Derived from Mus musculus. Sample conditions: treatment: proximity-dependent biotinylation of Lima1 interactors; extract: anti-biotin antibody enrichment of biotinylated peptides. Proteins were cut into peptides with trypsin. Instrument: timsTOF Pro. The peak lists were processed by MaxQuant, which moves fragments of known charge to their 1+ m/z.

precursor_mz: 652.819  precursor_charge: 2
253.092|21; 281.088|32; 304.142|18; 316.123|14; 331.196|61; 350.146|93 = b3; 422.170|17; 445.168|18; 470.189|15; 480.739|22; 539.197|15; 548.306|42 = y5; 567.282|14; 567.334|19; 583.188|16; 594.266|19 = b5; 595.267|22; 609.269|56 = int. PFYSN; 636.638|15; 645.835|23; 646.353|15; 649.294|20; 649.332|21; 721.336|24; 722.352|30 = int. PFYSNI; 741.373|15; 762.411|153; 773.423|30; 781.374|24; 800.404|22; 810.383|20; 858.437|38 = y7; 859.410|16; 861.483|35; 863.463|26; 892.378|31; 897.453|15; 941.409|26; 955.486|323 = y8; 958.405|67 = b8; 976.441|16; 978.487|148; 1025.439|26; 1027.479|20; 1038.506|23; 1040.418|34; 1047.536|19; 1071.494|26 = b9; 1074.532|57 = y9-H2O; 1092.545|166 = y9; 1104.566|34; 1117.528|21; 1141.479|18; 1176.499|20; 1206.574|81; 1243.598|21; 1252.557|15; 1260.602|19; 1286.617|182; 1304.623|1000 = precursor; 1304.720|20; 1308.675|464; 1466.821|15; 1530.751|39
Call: PDHPFYSNISK (prob. 99%)
Modified residues: none
Formula: C60H85N15O18
Protein's organism: Mus musculus
Precursor neutral mass: 1303.623 Da
Termini: one end was not made by the enzyme
Residues the ladder does not order: P1-D2, S7-N8, S10-K11